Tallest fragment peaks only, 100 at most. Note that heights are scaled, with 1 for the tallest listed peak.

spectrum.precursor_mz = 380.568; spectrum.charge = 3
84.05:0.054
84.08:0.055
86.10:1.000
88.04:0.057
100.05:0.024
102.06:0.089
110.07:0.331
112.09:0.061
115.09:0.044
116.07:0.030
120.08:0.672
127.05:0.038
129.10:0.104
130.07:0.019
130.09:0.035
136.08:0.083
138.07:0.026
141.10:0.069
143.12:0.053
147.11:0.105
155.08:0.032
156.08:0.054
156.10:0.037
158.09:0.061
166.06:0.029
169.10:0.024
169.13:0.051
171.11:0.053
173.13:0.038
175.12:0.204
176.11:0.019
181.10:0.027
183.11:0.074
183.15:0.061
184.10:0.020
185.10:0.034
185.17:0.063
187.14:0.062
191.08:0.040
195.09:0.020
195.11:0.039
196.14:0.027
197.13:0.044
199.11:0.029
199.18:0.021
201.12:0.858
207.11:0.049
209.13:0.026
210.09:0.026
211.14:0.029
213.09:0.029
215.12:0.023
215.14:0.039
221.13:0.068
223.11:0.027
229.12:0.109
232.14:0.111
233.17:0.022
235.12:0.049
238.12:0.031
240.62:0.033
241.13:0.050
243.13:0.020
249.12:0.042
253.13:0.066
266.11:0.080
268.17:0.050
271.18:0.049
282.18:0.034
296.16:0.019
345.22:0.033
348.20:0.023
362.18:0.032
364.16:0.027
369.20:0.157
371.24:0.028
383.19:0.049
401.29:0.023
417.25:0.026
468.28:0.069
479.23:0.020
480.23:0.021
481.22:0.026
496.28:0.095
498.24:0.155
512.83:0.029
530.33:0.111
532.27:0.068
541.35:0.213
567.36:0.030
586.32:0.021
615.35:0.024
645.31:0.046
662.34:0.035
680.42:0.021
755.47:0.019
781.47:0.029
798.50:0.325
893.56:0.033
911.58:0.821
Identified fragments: 175.12 (y1 +R) | 232.14 (y2 +G) | 345.22 (y3 +L) | 541.35 (y5 +PV) | 271.18 (y5^2) | 798.50 (y7 +TR) | 911.58 (y8 +L) | 512.83 (y9^2 +L) | 229.12 (b2 +DL) | 158.09 (y1-17) | 215.12 (y2-17) | 680.42 (y6-17) | 781.47 (y7-17) | 893.56 (y8-18) | 88.04 (a1) | 201.12 (a2) | 143.12 (int(LG-28)) | 169.13 (int(PV-28)) | 171.11 (int(LG)) | 187.14 (int(LT-28)) | 197.13 (int(PV)) | 215.14 (int(LT)) | 371.24 (int(LTR)) | 86.10 (imm. L/I) | 112.09 (imm. R-17)
Call: DLLTRPVLGR - very high, 99%
Mods: none
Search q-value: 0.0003
Source protein: Mandelate racemase (mdlA, A0ABY3YWK1)
Residues: 59-68

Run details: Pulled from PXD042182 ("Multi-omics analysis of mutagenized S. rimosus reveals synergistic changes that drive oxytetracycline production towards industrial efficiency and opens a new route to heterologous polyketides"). Species sampled: Streptomyces rimosus subsp. rimosus. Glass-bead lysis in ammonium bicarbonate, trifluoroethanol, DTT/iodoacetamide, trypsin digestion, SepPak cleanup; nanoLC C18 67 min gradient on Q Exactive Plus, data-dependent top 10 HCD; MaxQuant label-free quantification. The enzyme used for digestion was trypsin. Multiply charged fragments may be listed at their singly charged m/z, since the data were charge-deconvoluted.